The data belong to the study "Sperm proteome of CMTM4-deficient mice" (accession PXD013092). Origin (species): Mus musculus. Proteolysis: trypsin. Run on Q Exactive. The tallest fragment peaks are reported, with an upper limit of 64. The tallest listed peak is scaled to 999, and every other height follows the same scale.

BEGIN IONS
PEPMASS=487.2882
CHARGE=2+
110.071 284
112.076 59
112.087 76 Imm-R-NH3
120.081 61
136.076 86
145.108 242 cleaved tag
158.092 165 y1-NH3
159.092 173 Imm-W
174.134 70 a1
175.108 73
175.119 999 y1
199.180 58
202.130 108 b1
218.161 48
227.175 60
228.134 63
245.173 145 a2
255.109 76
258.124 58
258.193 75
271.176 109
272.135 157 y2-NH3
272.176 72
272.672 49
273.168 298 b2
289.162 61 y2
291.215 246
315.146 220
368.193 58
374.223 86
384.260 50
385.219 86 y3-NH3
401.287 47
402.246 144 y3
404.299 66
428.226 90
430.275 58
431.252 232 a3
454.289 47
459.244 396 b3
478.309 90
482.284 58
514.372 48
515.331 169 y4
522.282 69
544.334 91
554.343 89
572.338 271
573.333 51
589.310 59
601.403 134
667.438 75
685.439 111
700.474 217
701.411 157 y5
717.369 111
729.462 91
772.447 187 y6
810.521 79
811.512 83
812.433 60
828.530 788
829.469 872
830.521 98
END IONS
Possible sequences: {"(+144.10)-GAWILNR": "99%"}
Cleavages seen: 6 of 6
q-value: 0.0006
Protein: Flavin-containing monooxygenase 5 (Fmo5, P97872)
Position in protein: 218-224
Species: Mus musculus
Precursor neutral mass: 972.562 Da
Order not fixed by the main ion series: none